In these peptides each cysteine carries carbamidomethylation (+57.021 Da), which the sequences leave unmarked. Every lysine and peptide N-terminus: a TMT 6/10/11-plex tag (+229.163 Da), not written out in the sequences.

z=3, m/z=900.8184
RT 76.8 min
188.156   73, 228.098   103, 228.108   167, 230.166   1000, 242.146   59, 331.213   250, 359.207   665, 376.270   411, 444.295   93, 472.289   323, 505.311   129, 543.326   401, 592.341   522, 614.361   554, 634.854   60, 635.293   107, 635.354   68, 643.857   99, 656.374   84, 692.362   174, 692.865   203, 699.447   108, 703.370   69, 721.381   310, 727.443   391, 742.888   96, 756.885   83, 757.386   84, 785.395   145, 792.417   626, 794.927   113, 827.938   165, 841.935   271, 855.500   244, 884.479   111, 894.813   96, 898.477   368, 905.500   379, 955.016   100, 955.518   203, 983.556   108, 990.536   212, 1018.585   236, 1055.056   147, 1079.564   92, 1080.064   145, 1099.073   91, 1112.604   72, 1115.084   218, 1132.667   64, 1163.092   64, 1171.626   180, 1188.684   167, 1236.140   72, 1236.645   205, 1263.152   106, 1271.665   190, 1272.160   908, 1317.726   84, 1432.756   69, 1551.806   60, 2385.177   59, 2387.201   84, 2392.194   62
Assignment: EIAALQQERDEGLLLAESEK, 99%
Modifications: only the fixed ones | Calculated mass: 2699.4747 Da | Precursor mass error: -15.3 ppm | Explained intensity: 78% | Bond coverage: 19 of 19 | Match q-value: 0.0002 | Source protein: Rootletin (Crocc, Q8CJ40) | Protein positions: 1042-1061 | Taxon: Mus musculus | Precursor neutral mass: 2699.433 Da | Residues the ladder does not order: none
Peak labels: 230.17 is intact tag; 242.15 is int LQ; 331.21 is a1; 359.21 is b1; 376.27 is y1; 444.30 is a2; 472.29 is b2; 505.31 is y2; 543.33 is b3; 592.34 is y3; 614.36 is b4; 634.85 is b9²⁺; 635.35 is b9²⁺ M+1; 692.36 is b10²⁺; 692.87 is b10²⁺ M+1; 699.45 is a5; 703.37 is y4-H2O; 721.38 is y4; 727.44 is b5; 756.89 is b11²⁺; 757.39 is b11²⁺ M+1; 785.40 is b12²⁺; 792.42 is y5; 794.93 is y12²⁺; 841.94 is b13²⁺; 855.50 is b6; 894.81 is prec-H2O³⁺; 898.48 is b14²⁺; 905.50 is y6; 955.02 is b15²⁺; 955.52 is b15²⁺ M+1; 983.56 is b7; 990.54 is b16²⁺; 1018.59 is y7; 1055.06 is b17²⁺; 1079.56 is y17²⁺; 1080.06 is y17²⁺ M+1; 1112.60 is b8; 1115.08 is y18²⁺; 1163.09 is b19²⁺; 1171.63 is y19²⁺; 1188.68 is y9; 1317.73 is y10; 1432.76 is y11

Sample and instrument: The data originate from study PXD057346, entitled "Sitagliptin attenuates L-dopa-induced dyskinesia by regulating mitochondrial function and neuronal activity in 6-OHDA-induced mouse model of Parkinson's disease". organism=Mus musculus. Conditions of this sample: run type: fraction series; material: striatum; mixed conditions: vehicle + L-dopa and sitagliptin + L-dopa; fraction: fraction 07. Cleavage enzyme: trypsin. Spectra were recorded on Orbitrap Exploris 240 using HCD fragmentation.